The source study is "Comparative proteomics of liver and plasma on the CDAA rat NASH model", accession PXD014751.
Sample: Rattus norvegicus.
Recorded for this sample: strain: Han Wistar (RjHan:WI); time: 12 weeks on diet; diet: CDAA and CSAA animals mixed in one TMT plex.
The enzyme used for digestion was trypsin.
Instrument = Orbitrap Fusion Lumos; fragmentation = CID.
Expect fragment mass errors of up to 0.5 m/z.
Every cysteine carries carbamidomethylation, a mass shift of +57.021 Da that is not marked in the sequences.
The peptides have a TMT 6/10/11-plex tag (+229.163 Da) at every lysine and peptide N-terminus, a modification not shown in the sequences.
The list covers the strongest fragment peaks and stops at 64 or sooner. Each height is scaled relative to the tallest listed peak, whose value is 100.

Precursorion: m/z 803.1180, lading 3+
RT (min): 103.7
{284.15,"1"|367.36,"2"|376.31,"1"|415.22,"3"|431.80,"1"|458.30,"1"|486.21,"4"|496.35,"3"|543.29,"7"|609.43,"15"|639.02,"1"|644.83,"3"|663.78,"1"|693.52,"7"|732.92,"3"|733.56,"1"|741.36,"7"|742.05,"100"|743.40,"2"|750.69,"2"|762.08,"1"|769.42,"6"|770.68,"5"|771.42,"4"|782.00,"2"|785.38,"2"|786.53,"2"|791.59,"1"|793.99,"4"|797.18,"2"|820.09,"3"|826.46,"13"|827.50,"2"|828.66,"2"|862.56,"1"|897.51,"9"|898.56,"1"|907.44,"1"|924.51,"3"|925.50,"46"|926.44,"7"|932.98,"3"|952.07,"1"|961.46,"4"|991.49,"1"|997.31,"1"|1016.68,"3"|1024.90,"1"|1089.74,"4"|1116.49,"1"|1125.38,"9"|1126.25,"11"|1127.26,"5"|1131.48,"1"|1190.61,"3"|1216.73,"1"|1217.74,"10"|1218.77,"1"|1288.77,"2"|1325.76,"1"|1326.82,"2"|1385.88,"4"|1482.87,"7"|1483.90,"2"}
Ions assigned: 367.36 y2++ | 496.35 y4++ | 1217.74 y6 | 609.43 y6++ | 1288.77 y7 | 1385.88 y8 | 693.52 y8++ | 1482.87 y9 | 742.05 y9++ | 820.09 y11++ | 932.98 y13++ | 961.46 y14++ | 415.22 b2 | 486.21 b3 | 543.29 b4 | 769.42 b6 | 826.46 b7 | 925.50 b8 | 1190.61 b11 | 1016.68 b16++ | 732.92 y9-H2O++ | 897.51 a8 | 827.50 b7 13C | 926.44 b8 13C | 1218.77 y6 13C | 1483.90 y9 13C
Peptide call: GQAGPEGVPPAPEEEKK
How sure: 99%
Also possible: none
Modifications: only the fixed ones | Molecular formula: C98[13C]12H178N23[15N]3O33 | Error: -1.7 ppm | Share of listed intensity explained: 74% | Bond coverage: 12 of 16 | Protein's organism: Rattus norvegicus